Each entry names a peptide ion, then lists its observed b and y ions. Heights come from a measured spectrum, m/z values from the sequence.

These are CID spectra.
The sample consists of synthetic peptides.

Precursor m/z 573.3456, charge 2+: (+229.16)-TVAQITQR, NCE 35
BEGIN PEAKS
Mz 175.119 Int 239 <y1>
Mz 259.158 Int 42 <y4(2+)>
Mz 303.178 Int 183 <y2>
Mz 331.218 Int 408 <b1>
Mz 358.706 Int 28 <y6(2+)>
Mz 404.225 Int 211 <y3>
Mz 408.240 Int 239 <y7(2+)>
Mz 430.286 Int 422 <b2>
Mz 501.323 Int 520 <b3>
Mz 517.309 Int 281 <y4>
Mz 629.382 Int 999 <b4>
Mz 645.368 Int 197 <y5>
Mz 716.405 Int 676 <y6>
Mz 742.466 Int 957 <b5>
Mz 815.473 Int 774 <y7>
Mz 843.514 Int 535 <b6>
Mz 971.572 Int 366 <b7>
END PEAKS

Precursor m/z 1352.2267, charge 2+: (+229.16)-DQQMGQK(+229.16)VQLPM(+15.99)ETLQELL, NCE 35
BEGIN PEAKS
Mz 601.314 Int 62 <b3>
Mz 716.419 Int 31 <y6>
Mz 732.355 Int 94 <b4>
Mz 751.414 Int 125 <b9(2+)>
Mz 789.376 Int 31 <b5>
Mz 807.956 Int 156 <b10(2+)>
Mz 845.461 Int 187 <y7>
Mz 856.482 Int 31 <b11(2+)>
Mz 894.013 Int 94 <y13(2+)>
Mz 917.435 Int 125 <b6>
Mz 930.000 Int 94 <b12(2+)>
Mz 958.042 Int 94 <y14(2+)>
Mz 994.521 Int 62 <b13(2+)>
Mz 1045.045 Int 156 <b14(2+)>
Mz 1052.073 Int 62 <y16(2+)>
Mz 1089.550 Int 312 <y9>
Mz 1101.587 Int 187 <b15(2+)>
Mz 1165.616 Int 312 <b16(2+)>
Mz 1202.634 Int 62 <y10>
Mz 1230.137 Int 874 <b17(2+)>
Mz 1274.693 Int 281 <b7>
Mz 1286.679 Int 812 <b18(2+)>
Mz 1330.692 Int 31 <y11>
Mz 1373.761 Int 281 <b8>
Mz 1501.820 Int 406 <b9>
Mz 1614.904 Int 999 <b10>
Mz 1972.099 Int 31 <y15>
END PEAKS

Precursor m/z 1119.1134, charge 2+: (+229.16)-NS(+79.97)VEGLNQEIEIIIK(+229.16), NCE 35
BEGIN PEAKS
Mz 344.213 Int 190 <b1>
Mz 376.276 Int 340 <y1>
Mz 489.360 Int 170 <y2>
Mz 511.211 Int 20 <b2>
Mz 543.852 Int 30 <y7(2+)>
Mz 602.444 Int 110 <y3>
Mz 607.882 Int 20 <y8(2+)>
Mz 610.280 Int 140 <b3>
Mz 664.903 Int 50 <y9(2+)>
Mz 715.528 Int 100 <y4>
Mz 721.445 Int 90 <y10(2+)>
Mz 739.323 Int 160 <b4>
Mz 749.956 Int 40 <y11(2+)>
Mz 796.344 Int 80 <b5>
Mz 814.477 Int 60 <y12(2+)>
Mz 844.570 Int 210 <y5>
Mz 864.011 Int 120 <y13(2+)>
Mz 909.428 Int 150 <b6>
Mz 947.510 Int 100 <y14(2+)>
Mz 957.655 Int 160 <y6>
Mz 1023.471 Int 150 <b7>
Mz 1086.697 Int 999 <y7>
Mz 1151.530 Int 60 <b8>
Mz 1214.756 Int 120 <y8>
Mz 1280.572 Int 150 <b9>
Mz 1328.799 Int 130 <y9>
Mz 1393.656 Int 60 <b10>
Mz 1441.883 Int 150 <y10>
Mz 1498.904 Int 220 <y11>
Mz 1522.699 Int 80 <b11>
Mz 1627.947 Int 50 <y12>
Mz 1635.783 Int 40 <b12>
Mz 1727.015 Int 60 <y13>
Mz 1748.867 Int 90 <b13>
Mz 1861.951 Int 100 <b14>
Mz 1894.014 Int 120 <y14>
END PEAKS

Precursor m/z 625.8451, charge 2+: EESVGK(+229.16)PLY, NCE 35
BEGIN PEAKS
Mz 259.092 Int 20 <b2>
Mz 295.165 Int 20 <y2>
Mz 346.124 Int 20 <b3>
Mz 375.242 Int 10 <y4(2+)>
Mz 392.218 Int 999 <y3>
Mz 403.752 Int 10 <y5(2+)>
Mz 430.240 Int 20 <b6(2+)>
Mz 445.193 Int 70 <b4>
Mz 453.287 Int 70 <y6(2+)>
Mz 478.766 Int 20 <b7(2+)>
Mz 496.803 Int 290 <y7(2+)>
Mz 502.214 Int 10 <b5>
Mz 535.308 Int 549 <b8(2+)>
Mz 749.476 Int 60 <y4>
Mz 806.497 Int 370 <y5>
Mz 859.472 Int 869 <b6>
Mz 905.566 Int 40 <y6>
Mz 992.598 Int 40 <y7>
END PEAKS

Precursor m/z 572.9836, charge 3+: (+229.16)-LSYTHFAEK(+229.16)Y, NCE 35
BEGIN PEAKS
Mz 343.254 Int 17 <b1>
Mz 416.232 Int 999 <b5(2+)>
Mz 430.286 Int 17 <b2>
Mz 443.747 Int 69 <y5(2+)>
Mz 489.766 Int 482 <b6(2+)>
Mz 525.284 Int 276 <b7(2+)>
Mz 539.339 Int 258 <y2>
Mz 589.806 Int 276 <b8(2+)>
Mz 593.350 Int 52 <b3>
Mz 668.382 Int 362 <y3>
Mz 687.848 Int 17 <y9(2+)>
Mz 694.397 Int 413 <b4>
Mz 739.419 Int 706 <y4>
Mz 831.456 Int 155 <b5>
Mz 886.487 Int 344 <y5>
END PEAKS

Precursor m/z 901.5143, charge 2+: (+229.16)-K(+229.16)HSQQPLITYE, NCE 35
BEGIN PEAKS
Mz 525.255 Int 30 <y4>
Mz 534.322 Int 320 <b5(2+)>
Mz 582.848 Int 100 <b6(2+)>
Mz 587.428 Int 60 <b1>
Mz 639.390 Int 729 <b7(2+)>
Mz 695.932 Int 999 <b8(2+)>
Mz 724.487 Int 180 <b2>
Mz 735.392 Int 120 <y6>
Mz 746.456 Int 220 <b9(2+)>
Mz 811.519 Int 30 <b3>
Mz 827.988 Int 230 <b10(2+)>
Mz 863.451 Int 10 <y7>
Mz 939.578 Int 90 <b4>
Mz 1067.636 Int 330 <b5>
Mz 1215.600 Int 30 <y10>
Mz 1277.773 Int 20 <b7>
Mz 1390.857 Int 20 <b8>
END PEAKS

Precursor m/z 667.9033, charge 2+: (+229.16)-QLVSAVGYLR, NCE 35
BEGIN PEAKS
Mz 288.203 Int 30 <y2>
Mz 358.229 Int 669 <b1>
Mz 451.266 Int 20 <y3>
Mz 471.313 Int 529 <b2>
Mz 489.293 Int 30 <y9(2+)>
Mz 508.288 Int 160 <y4>
Mz 570.381 Int 529 <b3>
Mz 607.356 Int 120 <y5>
Mz 657.413 Int 180 <b4>
Mz 678.393 Int 130 <y6>
Mz 728.450 Int 390 <b5>
Mz 765.425 Int 739 <y7>
Mz 827.519 Int 450 <b6>
Mz 864.494 Int 729 <y8>
Mz 884.540 Int 519 <b7>
Mz 977.578 Int 999 <y9>
Mz 1047.604 Int 400 <b8>
Mz 1160.688 Int 250 <b9>
END PEAKS

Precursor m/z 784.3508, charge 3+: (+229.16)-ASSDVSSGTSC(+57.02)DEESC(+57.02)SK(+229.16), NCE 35
BEGIN PEAKS
Mz 355.689 Int 36 <y4(2+)>
Mz 376.276 Int 428 <y1>
Mz 420.210 Int 36 <y5(2+)>
Mz 463.308 Int 749 <y2>
Mz 475.271 Int 36 <b3>
Mz 542.245 Int 71 <y7(2+)>
Mz 590.298 Int 143 <b4>
Mz 622.260 Int 214 <y8(2+)>
Mz 623.338 Int 642 <y3>
Mz 665.776 Int 285 <y9(2+)>
Mz 689.367 Int 999 <b5>
Mz 710.370 Int 892 <y4>
Mz 716.300 Int 71 <y10(2+)>
Mz 744.811 Int 178 <y11(2+)>
Mz 776.399 Int 178 <b6>
Mz 831.843 Int 285 <y13(2+)>
Mz 839.413 Int 285 <y5>
Mz 863.431 Int 321 <b7>
Mz 881.377 Int 71 <y14(2+)>
Mz 920.452 Int 143 <b8>
Mz 968.456 Int 107 <y6>
Mz 1021.500 Int 428 <b9>
Mz 1083.483 Int 143 <y7>
Mz 1108.532 Int 178 <b10>
Mz 1243.513 Int 71 <y8>
Mz 1268.563 Int 71 <b11>
Mz 1330.545 Int 36 <y9>
Mz 1383.590 Int 71 <b12>
Mz 1512.632 Int 71 <b13>
Mz 1641.675 Int 36 <b14>
END PEAKS

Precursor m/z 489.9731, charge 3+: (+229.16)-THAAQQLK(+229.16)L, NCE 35
BEGIN PEAKS
Mz 234.642 Int 33 <b2(2+)>
Mz 270.161 Int 83 <b3(2+)>
Mz 305.679 Int 117 <b4(2+)>
Mz 365.755 Int 17 <y4(2+)>
Mz 369.708 Int 416 <b5(2+)>
Mz 429.784 Int 67 <y5(2+)>
Mz 433.738 Int 999 <b6(2+)>
Mz 468.277 Int 150 <b2>
Mz 539.314 Int 83 <b3>
Mz 602.444 Int 266 <y3>
Mz 610.351 Int 250 <b4>
Mz 730.502 Int 150 <y4>
Mz 738.410 Int 83 <b5>
Mz 858.561 Int 33 <y5>
END PEAKS

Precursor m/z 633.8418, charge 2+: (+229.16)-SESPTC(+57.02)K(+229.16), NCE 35
BEGIN PEAKS
Mz 317.202 Int 190 <b1>
Mz 367.707 Int 30 <y4(2+)>
Mz 376.276 Int 410 <y1>
Mz 446.245 Int 989 <b2>
Mz 533.277 Int 939 <b3>
Mz 536.306 Int 180 <y2>
Mz 731.377 Int 100 <b5>
Mz 734.407 Int 919 <y4>
Mz 821.439 Int 999 <y5>
Mz 891.408 Int 130 <b6>
Mz 950.481 Int 260 <y6>
END PEAKS

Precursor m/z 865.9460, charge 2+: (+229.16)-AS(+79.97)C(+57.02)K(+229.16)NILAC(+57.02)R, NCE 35
BEGIN PEAKS
Mz 301.207 Int 150 <b1>
Mz 316.681 Int 90 <y5(2+)>
Mz 335.150 Int 100 <y2>
Mz 406.187 Int 260 <y3>
Mz 468.206 Int 100 <b2>
Mz 519.271 Int 490 <y4>
Mz 550.272 Int 20 <b5(2+)>
Mz 552.331 Int 70 <y7(2+)>
Mz 606.814 Int 50 <b6(2+)>
Mz 628.236 Int 40 <b3>
Mz 632.355 Int 679 <y5>
Mz 663.356 Int 110 <b7(2+)>
Mz 715.846 Int 190 <y9(2+)>
Mz 746.398 Int 380 <y6>
Mz 778.890 Int 250 <b9(2+)>
Mz 985.494 Int 180 <b4>
Mz 1099.537 Int 120 <b5>
Mz 1103.656 Int 150 <y7>
Mz 1212.621 Int 270 <b6>
Mz 1263.686 Int 999 <y8>
Mz 1325.705 Int 260 <b7>
Mz 1396.742 Int 170 <b8>
Mz 1430.685 Int 60 <y9>
Mz 1556.773 Int 130 <b9>
END PEAKS